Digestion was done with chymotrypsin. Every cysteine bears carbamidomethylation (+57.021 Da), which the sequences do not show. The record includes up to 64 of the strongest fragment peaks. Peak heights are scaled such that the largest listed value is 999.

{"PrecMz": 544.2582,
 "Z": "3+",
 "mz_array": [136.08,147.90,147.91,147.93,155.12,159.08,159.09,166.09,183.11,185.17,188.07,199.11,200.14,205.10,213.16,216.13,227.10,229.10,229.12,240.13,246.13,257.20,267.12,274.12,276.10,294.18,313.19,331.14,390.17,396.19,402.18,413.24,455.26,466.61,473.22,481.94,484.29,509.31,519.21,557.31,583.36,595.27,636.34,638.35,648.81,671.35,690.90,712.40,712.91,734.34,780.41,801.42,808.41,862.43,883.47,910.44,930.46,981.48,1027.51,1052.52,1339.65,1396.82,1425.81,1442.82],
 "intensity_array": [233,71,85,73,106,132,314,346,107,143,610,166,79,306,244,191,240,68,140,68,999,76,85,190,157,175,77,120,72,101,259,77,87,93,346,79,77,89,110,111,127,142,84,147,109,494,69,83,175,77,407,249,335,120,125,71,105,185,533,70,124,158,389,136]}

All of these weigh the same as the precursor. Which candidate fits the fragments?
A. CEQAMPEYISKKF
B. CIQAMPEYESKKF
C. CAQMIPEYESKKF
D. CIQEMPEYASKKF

B, peptide CIQAMPEYESKKF. Matching the b and y ions to the spectrum gives 4 for A, 10 for B, 7 for C and 5 for D.

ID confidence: 0.99
Peaks accounted for:
immonium Y 136.08
y1 166.09
a2 246.13
b2 274.12
y2 294.18
int. IQA 313.19
int. QAM 331.14
int. PEY 390.17
b3 402.18
b4 473.22
y4 509.31
int. PEYE 519.21
y5 638.35
int. PEYESK 734.34
y6 801.42
y7 930.46
y8 1027.51
y11-H2O 1339.65